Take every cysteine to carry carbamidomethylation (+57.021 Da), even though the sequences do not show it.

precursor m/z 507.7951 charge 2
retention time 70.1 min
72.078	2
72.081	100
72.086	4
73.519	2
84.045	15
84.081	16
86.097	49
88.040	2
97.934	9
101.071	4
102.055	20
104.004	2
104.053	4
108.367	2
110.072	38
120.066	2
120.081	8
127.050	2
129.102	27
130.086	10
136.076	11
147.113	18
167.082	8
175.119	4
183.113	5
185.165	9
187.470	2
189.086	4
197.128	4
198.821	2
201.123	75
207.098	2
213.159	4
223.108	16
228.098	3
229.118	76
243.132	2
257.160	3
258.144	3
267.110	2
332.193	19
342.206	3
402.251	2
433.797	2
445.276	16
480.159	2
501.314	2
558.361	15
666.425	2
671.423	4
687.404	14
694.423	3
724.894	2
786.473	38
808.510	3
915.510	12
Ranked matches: {"VEVEILGQK": "almost certain"}
PTMs: none
Calculated monoisotopic mass: 1013.5757 Da
Intensity explained: 75%
Protein's organism: Nematostella vectensis
Measured neutral mass: 1013.576 Da
Peak identities: {"imm(V)": 72.081, "imm(E-H2O)": 84.045, "imm(K-NH3)": 84.081, "imm(L/I)": 86.097, "imm(Q)": 101.071, "imm(E)": 102.055, "y1-H2O": 129.102, "y1-NH3": 130.086, "y1": 147.113, "a2": 201.123, "b2": 229.118, "int(EI)": 243.132, "y2-H2O": 257.160, "y2-NH3": 258.144, "y3": 332.193, "y4": 445.276, "y5": 558.361, "y6": 687.404, "y7": 786.473, "y8": 915.510}

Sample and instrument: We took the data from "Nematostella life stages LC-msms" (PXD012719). organism=Nematostella vectensis. Proteins were subjected to digestion with trypsin. Instrument: Q Exactive; fragmentation: HCD.